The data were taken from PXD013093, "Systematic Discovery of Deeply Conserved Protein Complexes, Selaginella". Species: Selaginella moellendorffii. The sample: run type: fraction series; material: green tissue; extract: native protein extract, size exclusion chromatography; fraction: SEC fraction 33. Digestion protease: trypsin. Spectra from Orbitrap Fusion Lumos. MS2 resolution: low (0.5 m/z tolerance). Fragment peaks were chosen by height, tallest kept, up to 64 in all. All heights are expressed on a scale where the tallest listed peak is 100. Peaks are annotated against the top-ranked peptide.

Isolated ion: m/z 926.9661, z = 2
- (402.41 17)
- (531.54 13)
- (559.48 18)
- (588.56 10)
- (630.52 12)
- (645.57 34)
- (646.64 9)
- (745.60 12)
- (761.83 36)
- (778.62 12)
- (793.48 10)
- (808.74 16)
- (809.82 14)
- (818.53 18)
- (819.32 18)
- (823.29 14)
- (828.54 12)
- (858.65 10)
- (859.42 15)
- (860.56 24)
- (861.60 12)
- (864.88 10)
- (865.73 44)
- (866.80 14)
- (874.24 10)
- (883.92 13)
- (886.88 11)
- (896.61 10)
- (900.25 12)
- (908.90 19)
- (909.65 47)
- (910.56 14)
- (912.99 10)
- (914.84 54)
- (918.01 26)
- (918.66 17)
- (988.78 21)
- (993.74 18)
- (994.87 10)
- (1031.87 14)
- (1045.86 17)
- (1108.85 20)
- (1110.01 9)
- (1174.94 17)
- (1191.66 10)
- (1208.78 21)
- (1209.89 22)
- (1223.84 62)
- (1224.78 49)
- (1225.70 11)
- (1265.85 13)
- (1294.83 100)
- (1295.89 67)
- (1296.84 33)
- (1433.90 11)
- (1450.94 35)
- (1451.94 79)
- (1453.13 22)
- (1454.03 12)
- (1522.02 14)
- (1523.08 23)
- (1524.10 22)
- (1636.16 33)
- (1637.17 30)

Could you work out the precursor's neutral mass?
Subtract 1.00728 from the m/z and multiply the result by 2: 1851.918 Da.

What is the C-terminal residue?
Lysine, symbol K.

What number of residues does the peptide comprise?
The peptide has 18 residues.

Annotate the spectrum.
402.41: y4
588.56: y5 +W
645.57: y6 +G
808.74: y7 +Y
865.73: y8 +G
993.74: y9 +Q
1108.85: y10 +D
1223.84: y11 +D
1294.83: y12 +A
1450.94: y14 +GV
1522.02: y15 +A
761.83: y15 2+
559.48: b6
630.52: b7 +A
745.60: b8 +D
860.56: b9 +D
988.78: b10 +Q
1045.86: b11 +G
1208.78: b12 +Y
1265.85: b13 +G
1451.94: b14 +W
1523.08: b15 +A
1636.16: b16 +I
1191.66: b12-NH3
531.54: a6
1433.90: b14-H2O or y14-NH3
646.64: y6 isotope
861.60: b9 isotope
866.80: y8 isotope
994.87: y9 isotope
1110.01: y10 isotope
1224.78: y11 isotope
1295.89: y12 isotope
1453.13: b14 isotope
1524.10: b15 isotope
1637.17: b16 isotope

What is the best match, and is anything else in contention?
AFIAGVADDQGYGWAIAK [confident, 99%]

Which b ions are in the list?
b6, b7, b8, b9, b10, b11, b12, b13, b14, b15 and b16.